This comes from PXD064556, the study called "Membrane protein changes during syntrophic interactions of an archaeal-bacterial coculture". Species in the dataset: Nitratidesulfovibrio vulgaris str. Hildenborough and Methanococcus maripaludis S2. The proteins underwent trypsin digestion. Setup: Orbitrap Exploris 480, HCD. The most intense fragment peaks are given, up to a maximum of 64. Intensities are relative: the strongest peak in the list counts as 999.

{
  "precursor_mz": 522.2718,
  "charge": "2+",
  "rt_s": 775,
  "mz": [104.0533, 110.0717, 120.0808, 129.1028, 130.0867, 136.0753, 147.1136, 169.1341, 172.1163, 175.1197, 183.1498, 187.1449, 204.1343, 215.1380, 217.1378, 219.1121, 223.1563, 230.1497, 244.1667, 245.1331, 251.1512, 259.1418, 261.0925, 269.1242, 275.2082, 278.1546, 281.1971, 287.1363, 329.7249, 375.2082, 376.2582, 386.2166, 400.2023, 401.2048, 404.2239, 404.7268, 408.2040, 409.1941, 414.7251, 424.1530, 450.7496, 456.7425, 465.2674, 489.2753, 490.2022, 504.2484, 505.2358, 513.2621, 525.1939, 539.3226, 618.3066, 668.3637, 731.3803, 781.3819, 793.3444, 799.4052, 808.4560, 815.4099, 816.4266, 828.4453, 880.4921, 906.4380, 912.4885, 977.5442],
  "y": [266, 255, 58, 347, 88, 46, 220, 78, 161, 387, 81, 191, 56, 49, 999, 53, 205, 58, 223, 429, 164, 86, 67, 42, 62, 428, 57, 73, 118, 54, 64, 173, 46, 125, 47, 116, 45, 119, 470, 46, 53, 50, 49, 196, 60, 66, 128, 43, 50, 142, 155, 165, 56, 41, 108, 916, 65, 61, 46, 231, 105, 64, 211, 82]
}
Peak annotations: 147.1136 = y1 +K | 275.2082 = y2 +K | 376.2582 = y3 +T | 539.3226 = y4 +Y | 668.3637 = y5 +E | 799.4052 = y6 +M | 400.2023 = y6++ | 912.4885 = y7 +I | 456.7425 = y7++ | 245.1331 = b2 +MI | 129.1028 = y1-H2O | 130.0867 = y1-NH3 | 217.1378 = a2 | 513.2621 = precursor-H2O++ | 424.1530 = int(MEY) | 104.0533 = Imm-M | 136.0753 = Imm-Y
Suggested sequence: MIMEYTKK
Assignment confidence: 0.99
Chemical formula: C46H78N10O13S2
Calculated monoisotopic mass: 1042.5191 Da
Bonds covered: 7 of 7
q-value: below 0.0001
Neutral mass: 1042.529 Da
Order taken from the database: none